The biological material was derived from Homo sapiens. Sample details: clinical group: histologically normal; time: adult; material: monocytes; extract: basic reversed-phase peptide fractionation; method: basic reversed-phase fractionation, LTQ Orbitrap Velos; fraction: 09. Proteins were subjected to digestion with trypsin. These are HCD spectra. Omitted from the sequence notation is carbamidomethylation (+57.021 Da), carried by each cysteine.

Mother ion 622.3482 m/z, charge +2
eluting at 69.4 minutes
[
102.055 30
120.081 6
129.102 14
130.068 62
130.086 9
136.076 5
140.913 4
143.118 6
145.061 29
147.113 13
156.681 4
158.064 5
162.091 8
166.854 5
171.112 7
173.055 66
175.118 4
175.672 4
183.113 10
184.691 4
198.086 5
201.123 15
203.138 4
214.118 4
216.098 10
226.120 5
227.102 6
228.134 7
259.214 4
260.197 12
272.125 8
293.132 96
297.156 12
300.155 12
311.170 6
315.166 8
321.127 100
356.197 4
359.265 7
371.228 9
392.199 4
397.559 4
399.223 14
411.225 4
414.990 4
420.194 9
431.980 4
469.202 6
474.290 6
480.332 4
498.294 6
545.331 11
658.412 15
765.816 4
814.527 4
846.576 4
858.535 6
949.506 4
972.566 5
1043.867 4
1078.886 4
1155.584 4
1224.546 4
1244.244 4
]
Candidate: [Carbamyl]-EVNTVLADVIK [high]
PTMs: carbamylation on the N-terminus | Chemical formula: C54H94N14O19 | Calculated mass: 1242.6820 Da | Share of listed intensity explained: 37% | Taxon: Homo sapiens | Measured neutral mass: 1242.682 Da | Stretches of unproven order: T4-V5
Identified fragments: 147.113 y1 | 260.197 y2 | 359.265 y3 | 474.290 y4 | 545.331 y5 | 658.412 y6 | 858.535 y8 | 972.566 y9 | 173.055 b1 | 272.125 b2 | 129.102 y1-H2O | 130.086 y1-NH3 | 469.202 b4-H2O | 145.061 a1 | 297.156 internal VNT-H2O | 300.155 internal LAD | 315.166 internal VNT | 399.223 internal VLAD | 102.055 E immonium